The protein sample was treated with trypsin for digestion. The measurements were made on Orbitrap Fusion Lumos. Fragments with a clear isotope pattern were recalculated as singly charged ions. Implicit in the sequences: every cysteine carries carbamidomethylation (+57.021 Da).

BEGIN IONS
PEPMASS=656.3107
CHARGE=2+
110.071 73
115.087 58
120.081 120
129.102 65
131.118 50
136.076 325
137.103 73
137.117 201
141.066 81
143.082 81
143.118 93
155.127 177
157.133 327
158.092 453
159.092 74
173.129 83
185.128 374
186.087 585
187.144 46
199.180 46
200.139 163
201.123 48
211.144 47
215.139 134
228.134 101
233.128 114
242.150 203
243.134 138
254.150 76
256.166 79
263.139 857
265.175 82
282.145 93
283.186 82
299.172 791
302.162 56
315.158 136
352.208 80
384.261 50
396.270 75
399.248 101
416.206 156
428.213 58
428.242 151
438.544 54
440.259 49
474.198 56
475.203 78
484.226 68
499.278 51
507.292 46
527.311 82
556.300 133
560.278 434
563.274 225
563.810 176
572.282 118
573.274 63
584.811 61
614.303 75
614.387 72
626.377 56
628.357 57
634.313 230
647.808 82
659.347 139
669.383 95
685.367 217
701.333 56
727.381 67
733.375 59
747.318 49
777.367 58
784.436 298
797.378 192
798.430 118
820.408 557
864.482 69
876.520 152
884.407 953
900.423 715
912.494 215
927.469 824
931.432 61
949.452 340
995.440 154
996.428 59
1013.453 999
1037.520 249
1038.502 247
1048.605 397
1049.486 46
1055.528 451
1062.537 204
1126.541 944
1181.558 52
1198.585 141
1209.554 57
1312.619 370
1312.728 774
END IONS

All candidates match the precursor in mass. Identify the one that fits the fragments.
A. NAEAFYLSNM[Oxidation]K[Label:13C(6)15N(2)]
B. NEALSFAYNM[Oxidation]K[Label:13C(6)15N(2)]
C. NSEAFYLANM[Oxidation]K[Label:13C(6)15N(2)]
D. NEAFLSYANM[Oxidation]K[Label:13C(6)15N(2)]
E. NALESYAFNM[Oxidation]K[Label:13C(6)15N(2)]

E = NALESYAFNM[Oxidation]K[Label:13C(6)15N(2)]. The b and y ions that match come to 5 for A, 6 for B, 3 for C, 3 for D and 12 for E.

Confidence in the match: 0.99
Fragment matches: {"120.08": "imm(F)", "136.08": "imm(Y)", "137.12": "y1-H2O", "155.13": "y1", "158.09": "a2", "186.09": "b2", "282.15": "b3-NH3", "299.17": "b3", "302.16": "y2", "352.21": "y3-CH4SO", "416.21": "y3", "428.21": "b4", "499.28": "y4-CH4SO", "563.27": "y4", "634.31": "y5", "733.38": "y6-CH4SO", "797.38": "y6", "820.41": "y7-CH4SO", "884.41": "y7", "949.45": "y8-CH4SO", "995.44": "y8-H2O", "996.43": "y8-NH3", "1013.45": "y8", "1062.54": "y9-CH4SO", "1126.54": "y9"}